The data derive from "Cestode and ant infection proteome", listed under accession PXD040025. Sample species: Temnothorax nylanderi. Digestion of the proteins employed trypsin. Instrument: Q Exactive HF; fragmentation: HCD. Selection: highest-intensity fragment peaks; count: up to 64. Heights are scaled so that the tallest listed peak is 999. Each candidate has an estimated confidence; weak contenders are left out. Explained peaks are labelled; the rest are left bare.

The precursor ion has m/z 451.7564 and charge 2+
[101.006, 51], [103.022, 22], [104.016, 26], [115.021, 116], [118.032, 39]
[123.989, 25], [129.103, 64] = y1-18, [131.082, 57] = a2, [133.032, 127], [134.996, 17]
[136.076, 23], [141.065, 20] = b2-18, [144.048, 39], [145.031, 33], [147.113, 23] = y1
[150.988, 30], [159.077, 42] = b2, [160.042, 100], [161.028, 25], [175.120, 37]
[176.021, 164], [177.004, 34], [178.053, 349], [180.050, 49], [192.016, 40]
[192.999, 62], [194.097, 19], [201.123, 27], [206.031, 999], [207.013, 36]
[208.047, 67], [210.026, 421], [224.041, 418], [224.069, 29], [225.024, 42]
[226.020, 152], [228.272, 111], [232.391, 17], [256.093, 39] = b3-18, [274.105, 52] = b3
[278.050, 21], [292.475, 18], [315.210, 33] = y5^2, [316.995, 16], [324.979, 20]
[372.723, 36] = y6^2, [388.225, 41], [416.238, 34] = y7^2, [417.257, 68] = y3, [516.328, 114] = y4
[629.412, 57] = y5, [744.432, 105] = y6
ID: ASDLVNRK - good
Elemental formula: C37H67N13O13; Error: +0.1 ppm; Matched intensity: 16%; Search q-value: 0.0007; Order not shown by the fragments: N6-R7